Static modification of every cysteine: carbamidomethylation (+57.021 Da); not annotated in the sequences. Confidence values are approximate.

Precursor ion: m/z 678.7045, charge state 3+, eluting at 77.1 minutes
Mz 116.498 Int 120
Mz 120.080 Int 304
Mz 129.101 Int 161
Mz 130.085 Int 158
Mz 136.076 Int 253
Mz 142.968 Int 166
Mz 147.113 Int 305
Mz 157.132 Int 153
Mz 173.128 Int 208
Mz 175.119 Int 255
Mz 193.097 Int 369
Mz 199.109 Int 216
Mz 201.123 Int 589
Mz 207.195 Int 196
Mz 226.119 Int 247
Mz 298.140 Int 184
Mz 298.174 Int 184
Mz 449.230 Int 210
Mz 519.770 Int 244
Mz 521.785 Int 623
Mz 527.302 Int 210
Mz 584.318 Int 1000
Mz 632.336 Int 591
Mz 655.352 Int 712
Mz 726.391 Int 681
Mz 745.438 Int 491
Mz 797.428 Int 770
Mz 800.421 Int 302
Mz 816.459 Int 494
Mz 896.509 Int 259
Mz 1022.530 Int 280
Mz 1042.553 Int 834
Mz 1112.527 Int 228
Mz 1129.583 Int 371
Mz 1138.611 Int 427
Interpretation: LASLATDGAPLGAVAAAGSPAPR
Chance of being right: 90%
Modifications: none; Molecular formula: C88H148N26O29; Calculated monoisotopic mass: 2033.0906 Da; Error: +0.5 ppm; Bonds covered: 8 of 22; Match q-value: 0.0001; Source protein: Uncharacterized protein (TGME49_212090, S8GEJ3); Protein positions: 65-87; Neutral mass: 2033.092 Da; Order not shown by the fragments: L1-A9, P10-A13, S19-P22
Peak identities:
y_6: 584.318
y_9: 797.428
y_7: 655.352
y_8: 726.391
b_13: 1138.611
b_9: 800.421
y_10: 896.509
y_1: 175.119
int(GAP): 226.119
y_5: 527.302
a_2: 157.132

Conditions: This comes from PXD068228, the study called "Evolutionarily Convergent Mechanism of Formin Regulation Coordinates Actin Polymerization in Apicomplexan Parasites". This one is from Toxoplasma gondii ME49. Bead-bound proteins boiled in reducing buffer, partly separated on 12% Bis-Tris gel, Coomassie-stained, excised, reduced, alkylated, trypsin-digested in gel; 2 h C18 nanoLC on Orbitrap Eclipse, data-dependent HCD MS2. Sample conditions: strain: ME49; extract: in-gel tryptic digest. The digestion used trypsin. Spectrometer: Orbitrap Eclipse.